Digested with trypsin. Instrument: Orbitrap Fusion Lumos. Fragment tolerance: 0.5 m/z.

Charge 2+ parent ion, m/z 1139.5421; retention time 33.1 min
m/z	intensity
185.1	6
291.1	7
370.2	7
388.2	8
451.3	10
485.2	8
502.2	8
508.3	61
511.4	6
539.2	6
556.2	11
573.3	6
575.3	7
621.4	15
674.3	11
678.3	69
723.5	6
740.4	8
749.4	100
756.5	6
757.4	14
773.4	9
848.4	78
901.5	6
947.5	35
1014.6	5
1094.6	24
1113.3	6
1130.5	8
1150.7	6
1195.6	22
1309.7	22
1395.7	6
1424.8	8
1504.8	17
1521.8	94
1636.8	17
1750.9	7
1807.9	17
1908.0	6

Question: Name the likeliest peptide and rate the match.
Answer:
#1 ALANTGNDPDNTFVVAGIGC[+57.0215]SGK 99%

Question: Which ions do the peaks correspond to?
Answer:
ion	m/z
y3	291.1
y4	451.3
y5	508.3
y6	621.4
y7	678.3
y8	749.4
y9	848.4
y10	947.5
y11	1094.6
y12	1195.6
y13	1309.7
y14	1424.8
y15	1521.8
y16	1636.8
y17	1750.9
y18	1807.9
b2	185.1
b4	370.2
b8	757.4
y15-NH3	1504.8
b6-NH3	511.4
b8-NH3	740.4
parent-H2O^2	1130.5

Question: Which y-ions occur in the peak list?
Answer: y3, y4, y5, y6, y7, y8, y9, y10, y11, y12, y13, y14, y15, y16, y17 and y18.

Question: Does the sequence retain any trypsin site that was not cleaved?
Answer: No, none.

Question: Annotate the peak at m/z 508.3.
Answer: The ion y5 accounts for m/z 508.3: the last 5 residues (GCSGK), charge 1+.